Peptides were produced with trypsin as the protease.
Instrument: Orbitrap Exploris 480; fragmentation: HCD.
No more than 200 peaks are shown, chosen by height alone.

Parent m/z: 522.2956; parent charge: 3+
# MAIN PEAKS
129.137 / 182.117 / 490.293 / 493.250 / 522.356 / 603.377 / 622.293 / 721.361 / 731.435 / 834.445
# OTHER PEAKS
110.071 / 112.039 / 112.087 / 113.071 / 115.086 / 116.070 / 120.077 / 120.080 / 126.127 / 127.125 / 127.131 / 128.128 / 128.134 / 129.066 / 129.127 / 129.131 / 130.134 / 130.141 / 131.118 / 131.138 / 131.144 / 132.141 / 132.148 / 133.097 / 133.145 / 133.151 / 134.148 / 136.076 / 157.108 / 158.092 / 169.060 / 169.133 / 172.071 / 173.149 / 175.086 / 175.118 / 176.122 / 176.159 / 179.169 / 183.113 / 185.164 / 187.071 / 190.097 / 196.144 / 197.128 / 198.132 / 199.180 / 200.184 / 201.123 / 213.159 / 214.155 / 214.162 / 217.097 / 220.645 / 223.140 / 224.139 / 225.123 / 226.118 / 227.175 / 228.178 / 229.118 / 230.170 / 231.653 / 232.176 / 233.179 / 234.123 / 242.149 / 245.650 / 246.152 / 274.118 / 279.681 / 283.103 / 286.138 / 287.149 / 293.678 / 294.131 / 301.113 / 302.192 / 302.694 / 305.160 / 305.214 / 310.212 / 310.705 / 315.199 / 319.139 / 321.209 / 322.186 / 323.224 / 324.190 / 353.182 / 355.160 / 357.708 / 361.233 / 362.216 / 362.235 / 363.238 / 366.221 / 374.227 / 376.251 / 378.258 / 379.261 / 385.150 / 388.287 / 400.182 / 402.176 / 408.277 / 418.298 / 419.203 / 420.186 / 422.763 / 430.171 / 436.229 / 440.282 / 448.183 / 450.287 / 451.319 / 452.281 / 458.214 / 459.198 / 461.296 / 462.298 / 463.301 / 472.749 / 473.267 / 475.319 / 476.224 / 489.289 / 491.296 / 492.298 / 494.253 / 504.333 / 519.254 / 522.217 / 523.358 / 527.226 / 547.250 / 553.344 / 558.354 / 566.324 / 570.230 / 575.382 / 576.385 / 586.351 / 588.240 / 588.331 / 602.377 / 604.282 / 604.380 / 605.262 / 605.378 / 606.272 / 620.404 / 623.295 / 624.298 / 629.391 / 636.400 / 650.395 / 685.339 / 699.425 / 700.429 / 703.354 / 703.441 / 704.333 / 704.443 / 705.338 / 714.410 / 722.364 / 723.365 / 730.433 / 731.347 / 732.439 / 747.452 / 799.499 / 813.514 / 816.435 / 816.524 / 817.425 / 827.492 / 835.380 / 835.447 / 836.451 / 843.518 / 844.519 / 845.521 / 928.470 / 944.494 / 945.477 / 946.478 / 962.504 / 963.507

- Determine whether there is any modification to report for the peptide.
  The answer is yes: a TMTpro tag on the N-terminus.

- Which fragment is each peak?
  {"175.118": "y1", "322.186": "y2", "436.229": "y3", "493.250": "y4", "622.293": "y5", "721.361": "y6", "834.445": "y7", "962.504": "y8", "362.235": "b1", "490.293": "b2", "603.377": "b3", "731.435": "b4", "844.519": "b5", "157.108": "y1-H2O", "158.092": "y1-NH3", "305.160": "y2-NH3", "419.203": "y3-NH3", "476.224": "y4-NH3", "604.282": "y5-H2O", "605.262": "y5-NH3", "703.354": "y6-H2O", "704.333": "y6-NH3", "816.435": "y7-H2O", "817.425": "y7-NH3", "944.494": "y8-H2O", "945.477": "y8-NH3", "472.749": "y8-H2O^2+", "473.267": "b2-NH3", "586.351": "b3-NH3", "714.410": "b4-NH3", "827.492": "b5-NH3", "462.298": "a2", "575.382": "a3", "703.441": "a4", "816.524": "a5", "169.060": "internal EG-H2O", "172.071": "internal GN", "185.164": "internal LV-CO", "187.071": "internal EG", "201.123": "internal VE-CO", "213.159": "internal LV", "214.155": "internal QL-CO", "229.118": "internal VE", "242.149": "internal QL", "283.103": "internal EGN-H2O", "286.138": "internal VEG", "301.113": "internal EGN", "319.139": "internal GNF", "400.182": "internal VEGN", "448.183": "internal EGNF", "112.087": "R-NH3 immonium", "120.080": "F immonium", "305.214": "intact tag", "126.127": "reporter ion", "127.125": "reporter ion", "127.131": "reporter ion", "128.128": "reporter ion", "128.134": "reporter ion", "129.127": "reporter ion", "129.131": "reporter ion", "129.137": "reporter ion", "130.134": "reporter ion", "130.141": "reporter ion", "131.138": "reporter ion", "131.144": "reporter ion", "132.141": "reporter ion", "132.148": "reporter ion", "133.145": "reporter ion", "133.151": "reporter ion", "134.148": "reporter ion", "176.122": "y1 isotope", "214.162": "internal LV isotope", "363.238": "b1 isotope", "463.301": "a2 isotope", "491.296": "b2 isotope", "492.298": "b2 2nd isotope", "494.253": "y4 isotope", "576.385": "a3 isotope", "604.380": "b3 isotope", "605.378": "b3 2nd isotope", "623.295": "y5 isotope", "624.298": "y5 2nd isotope", "704.443": "a4 isotope", "705.338": "y6-NH3 isotope", "722.364": "y6 isotope", "723.365": "y6 2nd isotope", "732.439": "b4 isotope", "835.447": "y7 isotope", "836.451": "y7 2nd isotope", "845.521": "b5 isotope", "946.478": "y8-NH3 isotope", "963.507": "y8 isotope"}

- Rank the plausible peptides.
  [+304.2071]-GQLQLVEGNFR
How sure: firm

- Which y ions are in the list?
  y1, y2, y3, y4, y5, y6, y7 and y8.

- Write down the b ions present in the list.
  b1, b2, b3, b4 and b5.